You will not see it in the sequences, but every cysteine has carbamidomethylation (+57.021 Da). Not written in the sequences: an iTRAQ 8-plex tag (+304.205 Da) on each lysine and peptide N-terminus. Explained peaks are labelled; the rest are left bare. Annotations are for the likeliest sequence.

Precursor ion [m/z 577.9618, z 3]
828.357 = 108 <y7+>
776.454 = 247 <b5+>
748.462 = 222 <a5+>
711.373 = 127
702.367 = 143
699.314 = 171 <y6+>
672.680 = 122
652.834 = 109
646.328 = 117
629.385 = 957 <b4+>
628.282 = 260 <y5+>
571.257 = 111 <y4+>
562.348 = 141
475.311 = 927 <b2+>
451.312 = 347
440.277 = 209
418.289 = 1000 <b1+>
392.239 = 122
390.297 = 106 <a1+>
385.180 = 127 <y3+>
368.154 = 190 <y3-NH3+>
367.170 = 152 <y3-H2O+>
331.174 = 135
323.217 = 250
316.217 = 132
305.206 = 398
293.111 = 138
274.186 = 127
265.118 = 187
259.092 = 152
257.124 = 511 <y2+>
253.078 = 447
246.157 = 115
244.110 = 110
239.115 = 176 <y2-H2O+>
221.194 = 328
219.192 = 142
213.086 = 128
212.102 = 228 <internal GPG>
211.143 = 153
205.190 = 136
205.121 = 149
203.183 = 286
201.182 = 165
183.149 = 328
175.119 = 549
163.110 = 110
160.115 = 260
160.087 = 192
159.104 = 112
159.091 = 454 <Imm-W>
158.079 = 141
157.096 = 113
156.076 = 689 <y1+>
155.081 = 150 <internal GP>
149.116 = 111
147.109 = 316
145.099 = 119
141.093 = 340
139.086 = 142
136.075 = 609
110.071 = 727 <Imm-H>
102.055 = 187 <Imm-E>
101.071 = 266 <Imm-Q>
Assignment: LGPGFQEAGWQTH
Confidence: 0.99
Not ruled out: none
Theoretical neutral mass: 1730.8683 Da; Error: -2.7 ppm; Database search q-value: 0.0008; Organism: Penaeus vannamei; Order not shown by the fragments: P3-G4

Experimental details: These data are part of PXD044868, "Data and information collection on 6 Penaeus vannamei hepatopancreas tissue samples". Derived from Penaeus vannamei. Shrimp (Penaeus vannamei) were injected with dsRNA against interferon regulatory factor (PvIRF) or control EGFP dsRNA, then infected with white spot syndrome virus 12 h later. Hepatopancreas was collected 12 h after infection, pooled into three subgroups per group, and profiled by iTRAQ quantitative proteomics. Sample details: material: hepatopancreas; treatment: white spot syndrome virus infection; time: 12 h post infection. Protease used: trypsin. Instrument used: Q Exactive HF.